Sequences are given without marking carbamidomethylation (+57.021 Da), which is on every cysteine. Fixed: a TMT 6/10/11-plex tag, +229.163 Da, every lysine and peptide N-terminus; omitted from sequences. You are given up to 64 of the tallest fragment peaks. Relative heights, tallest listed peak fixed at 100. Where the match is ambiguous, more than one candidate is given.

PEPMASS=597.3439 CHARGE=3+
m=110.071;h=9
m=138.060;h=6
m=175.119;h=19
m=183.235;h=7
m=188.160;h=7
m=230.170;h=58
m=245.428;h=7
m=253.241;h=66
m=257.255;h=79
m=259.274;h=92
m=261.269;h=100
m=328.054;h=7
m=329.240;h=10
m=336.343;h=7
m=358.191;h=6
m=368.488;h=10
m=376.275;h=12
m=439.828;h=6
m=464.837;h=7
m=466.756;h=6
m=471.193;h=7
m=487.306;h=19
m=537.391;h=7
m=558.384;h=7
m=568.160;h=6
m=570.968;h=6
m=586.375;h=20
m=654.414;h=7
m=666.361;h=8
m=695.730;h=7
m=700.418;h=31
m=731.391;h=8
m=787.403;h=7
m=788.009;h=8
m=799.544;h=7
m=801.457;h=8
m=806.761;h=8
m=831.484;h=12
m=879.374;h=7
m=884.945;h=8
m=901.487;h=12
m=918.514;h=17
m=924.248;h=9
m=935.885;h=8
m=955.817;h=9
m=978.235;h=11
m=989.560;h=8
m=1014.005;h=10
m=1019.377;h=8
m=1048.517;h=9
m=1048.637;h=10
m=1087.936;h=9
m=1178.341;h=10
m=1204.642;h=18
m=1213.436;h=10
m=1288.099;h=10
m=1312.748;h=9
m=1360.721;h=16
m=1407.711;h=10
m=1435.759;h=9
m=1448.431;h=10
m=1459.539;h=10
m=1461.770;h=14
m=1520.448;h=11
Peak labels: {"y1+ +R": 175.119, "y5+": 831.484, "y6+ +S": 918.514, "y7+ +A": 989.560, "y9+ +NT": 1204.642, "y11+ +GV": 1360.721, "y12+ +T": 1461.770, "y12++": 731.391, "b1+ +V": 329.240, "b3+ +TG": 487.306, "b4+ +V": 586.375, "b5+ +N": 700.418, "b6+ +T": 801.457, "y6-NH3+": 901.487, "cleaved tag": 230.170}
Candidate sequences:
  VTGVNTASPDSKR (0.99)
Molecular formula: C70[13C]8H134N20[15N]2O25
Monoisotopic mass: 1789.0100 Da
Bond coverage: 9 of 12
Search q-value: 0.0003
Source protein: Ran-binding protein 3 (MGAL_10B011281, A0A8B6GXA0)
Organism: Mytilus galloprovincialis
Precursor neutral mass: 1789.010 Da
Order not shown by the fragments: P9-K12

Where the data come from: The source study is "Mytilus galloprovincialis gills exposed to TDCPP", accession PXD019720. Origin (species): Mytilus galloprovincialis. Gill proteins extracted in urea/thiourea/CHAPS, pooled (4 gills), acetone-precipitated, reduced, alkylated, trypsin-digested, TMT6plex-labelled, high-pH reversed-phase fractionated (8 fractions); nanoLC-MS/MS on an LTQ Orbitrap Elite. Conditions of this sample: run type: fraction series; material: gills; mixed conditions: control, solvent control (acetone) and TDCPP 10 µg/L at 7 and 28 days; extract: high pH reversed-phase peptide fraction; fraction: fraction 5. The protein sample was treated with trypsin for digestion. The instrument was LTQ Orbitrap Elite.